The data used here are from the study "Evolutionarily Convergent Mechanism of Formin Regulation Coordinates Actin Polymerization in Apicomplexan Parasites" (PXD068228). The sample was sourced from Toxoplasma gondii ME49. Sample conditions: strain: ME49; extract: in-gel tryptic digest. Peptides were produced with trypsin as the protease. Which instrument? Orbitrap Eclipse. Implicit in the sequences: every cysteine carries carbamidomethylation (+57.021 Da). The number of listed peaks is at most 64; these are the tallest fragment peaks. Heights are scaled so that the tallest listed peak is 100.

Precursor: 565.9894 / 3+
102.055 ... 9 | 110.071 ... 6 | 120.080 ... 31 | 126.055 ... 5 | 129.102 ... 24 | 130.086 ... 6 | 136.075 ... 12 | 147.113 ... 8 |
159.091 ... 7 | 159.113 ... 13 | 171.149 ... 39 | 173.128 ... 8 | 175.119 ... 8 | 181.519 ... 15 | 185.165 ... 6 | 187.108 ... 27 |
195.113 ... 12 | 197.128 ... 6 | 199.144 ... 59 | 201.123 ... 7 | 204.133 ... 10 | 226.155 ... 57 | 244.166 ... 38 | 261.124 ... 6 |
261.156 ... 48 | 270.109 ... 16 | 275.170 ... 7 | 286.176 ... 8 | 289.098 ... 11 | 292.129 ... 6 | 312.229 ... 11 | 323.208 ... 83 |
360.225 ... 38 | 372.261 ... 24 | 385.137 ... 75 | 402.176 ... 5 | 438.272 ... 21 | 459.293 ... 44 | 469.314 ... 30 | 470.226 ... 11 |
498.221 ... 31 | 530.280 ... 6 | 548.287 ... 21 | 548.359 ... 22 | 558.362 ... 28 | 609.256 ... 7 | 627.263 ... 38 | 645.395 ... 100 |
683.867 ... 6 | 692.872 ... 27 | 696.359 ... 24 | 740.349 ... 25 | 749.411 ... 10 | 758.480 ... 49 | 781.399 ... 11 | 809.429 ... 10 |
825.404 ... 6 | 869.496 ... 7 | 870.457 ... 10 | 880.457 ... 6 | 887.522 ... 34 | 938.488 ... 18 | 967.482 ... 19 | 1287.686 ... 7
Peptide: VVLPGDDIEISVVVGGK
Posterior probability: 99%
Theoretical neutral mass: 1694.9455 Da; Precursor mass error: +0.5 ppm; Intensity explained: 59%; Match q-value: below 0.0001; From protein: Microtubule-binding protein (TGME49_249990, A0A125YQ73); Taxon: Toxoplasma gondii; Residues whose order the peaks leave open: G5-D7
Fragment assignments: {"147.113": "y1+", "204.133": "y2+", "261.156": "y3+", "360.225": "y4+", "459.293": "y5+", "558.362": "y6+", "645.395": "y7+", "758.480": "y8+", "887.522": "y9+", "1287.686": "y13+", "692.872": "y14++", "749.411": "y15++", "199.144": "b2+", "312.229": "b3+", "696.359": "b7+", "938.488": "b9+", "129.102": "y1-H2O+", "130.086": "y1-NH3+", "187.108": "y2-NH3+", "683.867": "y14-H2O++", "171.149": "a2+", "173.128": "internal IS-CO", "201.123": "internal IS", "270.109": "internal PGD", "286.176": "internal SVV", "385.137": "internal PGDD", "498.221": "internal PGDDI", "627.263": "internal PGDDIE", "102.055": "imm. E"}